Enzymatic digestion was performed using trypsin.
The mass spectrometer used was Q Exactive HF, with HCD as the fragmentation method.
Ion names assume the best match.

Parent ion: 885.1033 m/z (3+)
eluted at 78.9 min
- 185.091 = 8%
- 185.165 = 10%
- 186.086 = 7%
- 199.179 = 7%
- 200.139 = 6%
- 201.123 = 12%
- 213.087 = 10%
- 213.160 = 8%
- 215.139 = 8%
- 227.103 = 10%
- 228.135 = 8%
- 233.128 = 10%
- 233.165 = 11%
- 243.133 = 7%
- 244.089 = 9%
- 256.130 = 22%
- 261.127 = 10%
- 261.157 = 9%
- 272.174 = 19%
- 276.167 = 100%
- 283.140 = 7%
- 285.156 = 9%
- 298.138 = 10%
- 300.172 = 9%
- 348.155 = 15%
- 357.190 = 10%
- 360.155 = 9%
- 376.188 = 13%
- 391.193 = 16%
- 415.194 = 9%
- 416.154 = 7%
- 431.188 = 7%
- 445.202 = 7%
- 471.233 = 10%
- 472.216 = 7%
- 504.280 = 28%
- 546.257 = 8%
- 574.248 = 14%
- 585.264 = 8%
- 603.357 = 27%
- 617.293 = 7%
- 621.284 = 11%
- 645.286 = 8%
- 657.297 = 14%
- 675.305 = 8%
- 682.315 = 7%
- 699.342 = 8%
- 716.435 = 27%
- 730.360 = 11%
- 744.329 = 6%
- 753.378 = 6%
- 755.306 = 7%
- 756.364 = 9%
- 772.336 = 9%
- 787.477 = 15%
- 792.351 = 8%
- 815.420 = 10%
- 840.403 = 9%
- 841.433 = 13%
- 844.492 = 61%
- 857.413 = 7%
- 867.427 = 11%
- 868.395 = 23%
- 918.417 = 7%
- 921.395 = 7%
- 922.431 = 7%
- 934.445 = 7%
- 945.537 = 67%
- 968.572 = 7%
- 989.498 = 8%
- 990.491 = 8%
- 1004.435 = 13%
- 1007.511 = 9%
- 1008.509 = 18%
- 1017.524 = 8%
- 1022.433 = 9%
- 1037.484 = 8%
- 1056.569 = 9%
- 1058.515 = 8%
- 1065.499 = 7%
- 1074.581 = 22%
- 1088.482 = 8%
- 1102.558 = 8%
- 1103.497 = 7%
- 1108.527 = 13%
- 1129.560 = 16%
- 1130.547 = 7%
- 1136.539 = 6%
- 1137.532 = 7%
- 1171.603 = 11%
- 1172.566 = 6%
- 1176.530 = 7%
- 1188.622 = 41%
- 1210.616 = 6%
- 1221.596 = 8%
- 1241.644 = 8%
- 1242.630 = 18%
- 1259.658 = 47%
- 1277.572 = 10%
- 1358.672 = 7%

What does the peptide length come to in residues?
Its length is 25 residues.

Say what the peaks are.
- y2+, 276.167
- y3+, 391.193
- y4+, 504.280
- y5+, 603.357
- y6+, 716.435
- y7+, 787.477
- y8+, 844.492
- y9+, 945.537
- y10+, 1074.581
- y11+, 1188.622
- y12+, 1259.658
- b6+, 621.284
- b9+, 918.417
- b10+, 1065.499
- y10-H2O+, 1056.569
- y11-NH3+, 1171.603
- y12-H2O+, 1241.644
- y12-NH3+, 1242.630
- y19-NH3++, 1008.509
- b3-H2O+, 256.130
- b11-H2O+, 1176.530
- b12-H2O+, 1277.572
- internal-SP, 185.091
- internal-LV-CO, 185.165
- internal-AN, 186.086
- internal-TV, 201.123
- internal-LV, 213.160
- internal-PE, 227.103
- internal-VAN, 285.156
- internal-PEA, 298.138
- internal-PYS, 348.155
- internal-PYSPE, 574.248
- internal-PYSPEA, 645.286

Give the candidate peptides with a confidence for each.
ATTPYSPEAFETVANETGALVLDTR [99%]

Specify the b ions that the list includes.
b6, b9 and b10.

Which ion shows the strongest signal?
mz=276.167; ion=y2+; description=the last 2 residues (TR), charge 1+